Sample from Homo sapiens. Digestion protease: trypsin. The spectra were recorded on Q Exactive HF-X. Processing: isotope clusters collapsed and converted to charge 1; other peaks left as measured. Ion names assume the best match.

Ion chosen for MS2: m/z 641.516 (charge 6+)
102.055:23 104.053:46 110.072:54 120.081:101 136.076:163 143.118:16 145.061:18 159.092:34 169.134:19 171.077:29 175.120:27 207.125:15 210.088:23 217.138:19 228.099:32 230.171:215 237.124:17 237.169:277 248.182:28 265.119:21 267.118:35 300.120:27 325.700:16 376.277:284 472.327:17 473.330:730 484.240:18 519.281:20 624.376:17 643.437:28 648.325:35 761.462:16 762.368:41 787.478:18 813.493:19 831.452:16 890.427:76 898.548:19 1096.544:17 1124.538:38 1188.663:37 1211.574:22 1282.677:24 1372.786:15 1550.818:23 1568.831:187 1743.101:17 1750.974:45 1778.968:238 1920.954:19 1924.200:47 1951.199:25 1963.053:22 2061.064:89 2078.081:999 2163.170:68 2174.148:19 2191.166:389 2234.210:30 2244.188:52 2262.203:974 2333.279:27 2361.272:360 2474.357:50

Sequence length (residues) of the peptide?
30 residues in total.

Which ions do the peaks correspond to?
376.277: y1 +K[TMT6plex]
473.330: y2 +P
237.169: y2++
643.437: y4 +GL
519.281: b3 +[TMT6plex]-ASM
648.325: b4 +E
762.368: b5 +N
890.427: b6 +Q
1124.538: b8 +PH
1211.574: b9 +S
1568.831: b10 +K[TMT6plex]
1778.968: b12 +PL
1963.053: b14 +PS
2078.081: b15 +D
2191.166: b16 +I
2262.203: b17 +A
2361.272: b18 +V
2474.357: b19 +I
2061.064: b15-NH3
2174.148: b16-NH3
2244.188: b17-H2O
1096.544: a8
1750.974: a12
2163.170: a16
2234.210: a17
2333.279: a18
145.061: int SG
237.124: int YT-CO
265.119: int YT
300.120: int PSD
484.240: int PSDIA
102.055: imm. E
104.053: imm. M
110.072: imm. H
136.076: imm. Y
230.171: intact tag

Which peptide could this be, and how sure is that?
[TMT6plex]-ASMENQPHSK[TMT6plex]PLPSDIAVIMYTSGSTGLPK[TMT6plex]
Estimated confidence: 99%

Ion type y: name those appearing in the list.
y1, y2 and y4.